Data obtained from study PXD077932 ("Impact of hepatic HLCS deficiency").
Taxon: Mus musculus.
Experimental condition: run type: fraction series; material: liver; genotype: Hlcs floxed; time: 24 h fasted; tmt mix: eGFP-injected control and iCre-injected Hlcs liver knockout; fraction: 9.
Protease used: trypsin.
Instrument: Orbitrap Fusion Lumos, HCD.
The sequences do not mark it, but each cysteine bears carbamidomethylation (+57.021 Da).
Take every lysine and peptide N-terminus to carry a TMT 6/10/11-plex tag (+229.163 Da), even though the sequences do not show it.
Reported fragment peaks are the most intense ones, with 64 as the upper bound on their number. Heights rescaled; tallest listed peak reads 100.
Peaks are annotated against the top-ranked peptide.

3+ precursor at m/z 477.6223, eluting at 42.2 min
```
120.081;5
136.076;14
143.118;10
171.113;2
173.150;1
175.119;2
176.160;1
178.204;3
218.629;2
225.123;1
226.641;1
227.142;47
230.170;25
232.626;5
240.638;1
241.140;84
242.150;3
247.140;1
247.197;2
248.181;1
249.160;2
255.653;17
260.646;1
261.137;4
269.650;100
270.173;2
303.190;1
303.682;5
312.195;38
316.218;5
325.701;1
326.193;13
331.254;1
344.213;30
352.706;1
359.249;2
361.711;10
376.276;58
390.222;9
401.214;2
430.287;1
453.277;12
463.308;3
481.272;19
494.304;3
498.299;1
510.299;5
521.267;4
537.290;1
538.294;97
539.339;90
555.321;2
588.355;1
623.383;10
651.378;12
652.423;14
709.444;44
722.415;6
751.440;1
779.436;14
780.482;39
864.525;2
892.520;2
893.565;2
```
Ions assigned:
* 376.276 = y1 +K
* 539.339 = y2 +Y
* 270.173 = y2²⁺
* 652.423 = y3 +L
* 709.444 = y4 +G
* 780.482 = y5 +A
* 893.565 = y6 +I
* 344.213 = b1 +N
* 481.272 = b2 +H
* 241.140 = b2²⁺
* 538.294 = b3 +G
* 269.650 = b3²⁺
* 651.378 = b4 +I
* 326.193 = b4²⁺
* 722.415 = b5 +A
* 361.711 = b5²⁺
* 779.436 = b6 +G
* 390.222 = b6²⁺
* 892.520 = b7 +L
* 359.249 = y1-NH3
* 232.626 = b2-NH3²⁺
* 521.267 = b3-NH3
* 260.646 = b3-H2O²⁺
* 261.137 = b3-NH3²⁺
* 352.706 = b5-H2O²⁺
* 316.218 = a1
* 453.277 = a2
* 510.299 = a3
* 623.383 = a4
* 751.440 = a6
* 864.525 = a7
* 143.118 = internal GI-CO
* 171.113 = internal GI
* 242.150 = internal GIA
* 136.076 = imm Y
* 230.170 = whole tag
Candidates, best first:
1) NHGIAGLYK (confident, 99%)
PTMs: only the fixed ones | Elemental formula: C60[13C]8H109N15[15N]2O16 | Calculated mass: 1429.8447 Da | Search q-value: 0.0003 | Protein match: Mitochondrial glutamate carrier 1 (Slc25a22, Q9D6M3) | Protein positions: 180-188 | Neutral mass: 1429.845 Da | Stretches of unproven order: none